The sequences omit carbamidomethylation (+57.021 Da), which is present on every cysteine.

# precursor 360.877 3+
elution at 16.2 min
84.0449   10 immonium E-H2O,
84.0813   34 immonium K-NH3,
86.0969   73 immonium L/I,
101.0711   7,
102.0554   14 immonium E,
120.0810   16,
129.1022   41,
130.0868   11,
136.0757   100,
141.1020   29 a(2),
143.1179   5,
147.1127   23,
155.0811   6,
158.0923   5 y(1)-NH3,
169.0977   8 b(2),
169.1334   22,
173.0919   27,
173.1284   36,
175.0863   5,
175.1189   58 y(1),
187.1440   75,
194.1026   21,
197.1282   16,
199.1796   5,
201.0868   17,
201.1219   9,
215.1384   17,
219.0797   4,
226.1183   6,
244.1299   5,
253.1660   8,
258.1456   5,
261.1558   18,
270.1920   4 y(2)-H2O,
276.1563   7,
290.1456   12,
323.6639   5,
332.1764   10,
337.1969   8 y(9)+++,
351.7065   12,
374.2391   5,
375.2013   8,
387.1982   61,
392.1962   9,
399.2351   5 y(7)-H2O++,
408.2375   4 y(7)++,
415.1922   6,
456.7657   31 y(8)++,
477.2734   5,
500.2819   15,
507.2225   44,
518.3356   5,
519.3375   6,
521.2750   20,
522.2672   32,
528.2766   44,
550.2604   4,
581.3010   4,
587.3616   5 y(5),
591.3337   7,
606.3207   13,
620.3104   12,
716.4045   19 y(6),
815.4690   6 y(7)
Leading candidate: APPVENGKLR [99%]
Matched intensity: 27%; Bond coverage: 6 of 9; From protein: Uncharacterized protein (A0A7M7HIQ2); Order not shown by the fragments: N6-L9

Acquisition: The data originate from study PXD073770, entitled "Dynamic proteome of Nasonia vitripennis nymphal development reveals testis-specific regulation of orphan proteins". The sample was prepared from Nasonia vitripennis. The digestion used trypsin. Measurements were performed with Q Exactive HF as the instrument.